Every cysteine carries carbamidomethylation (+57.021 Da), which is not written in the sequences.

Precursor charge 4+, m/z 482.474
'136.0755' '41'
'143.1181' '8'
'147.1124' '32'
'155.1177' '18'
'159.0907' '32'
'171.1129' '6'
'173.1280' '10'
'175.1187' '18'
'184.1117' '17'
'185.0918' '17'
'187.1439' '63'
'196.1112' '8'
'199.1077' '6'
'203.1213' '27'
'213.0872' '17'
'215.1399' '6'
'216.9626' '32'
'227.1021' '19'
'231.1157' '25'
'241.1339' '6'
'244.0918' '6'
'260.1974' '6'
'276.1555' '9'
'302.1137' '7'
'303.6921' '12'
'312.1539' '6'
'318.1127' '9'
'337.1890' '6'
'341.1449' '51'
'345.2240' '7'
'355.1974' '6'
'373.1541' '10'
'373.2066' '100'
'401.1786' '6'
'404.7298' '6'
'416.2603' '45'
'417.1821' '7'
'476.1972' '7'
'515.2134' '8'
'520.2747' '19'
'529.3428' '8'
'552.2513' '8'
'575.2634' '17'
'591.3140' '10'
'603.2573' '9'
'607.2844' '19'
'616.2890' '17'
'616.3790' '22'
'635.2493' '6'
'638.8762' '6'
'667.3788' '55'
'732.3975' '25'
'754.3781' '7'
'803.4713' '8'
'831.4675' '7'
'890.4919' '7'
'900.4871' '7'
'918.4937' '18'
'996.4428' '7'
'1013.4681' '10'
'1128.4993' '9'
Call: VMADWVPDQMYAFPEK
Conf.: very high, 99%
Calculated mass: 1925.8692 Da; Share of listed intensity explained: 43%; Bonds covered: 11 of 15; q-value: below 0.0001; Protein: Glucosyltransferase-I (gtfB, P08987); Precursor neutral mass: 1925.867 Da
Fragment ions: {"147.1124": "y(1)", "276.1555": "y(2)", "373.2066": "y(3)", "520.2747": "y(4)", "591.3140": "y(5)", "754.3781": "y(6)", "1013.4681": "y(8)", "1128.4993": "y(9)", "231.1157": "b(2)", "417.1821": "b(4)", "603.2573": "b(5)", "355.1974": "y(3)-H2O", "996.4428": "y(8)-NH3", "203.1213": "a(2)", "575.2634": "a(5)", "312.1539": "internal VPD", "318.1127": "internal MAD", "341.1449": "internal PDQ", "401.1786": "internal DWV", "635.2493": "internal PDQMY", "136.0755": "Imm-Y", "159.0907": "Imm-W"}

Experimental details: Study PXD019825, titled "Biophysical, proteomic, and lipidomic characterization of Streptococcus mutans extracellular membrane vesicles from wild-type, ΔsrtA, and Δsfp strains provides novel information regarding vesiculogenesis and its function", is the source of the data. Biological source: Streptococcus mutans serotype C. The sample: material: cytoplasmic membrane; medium: Terleckyj defined medium; genotype: srtA deletion. Digestion was done with trypsin. Analysis was carried out on Q Exactive HF.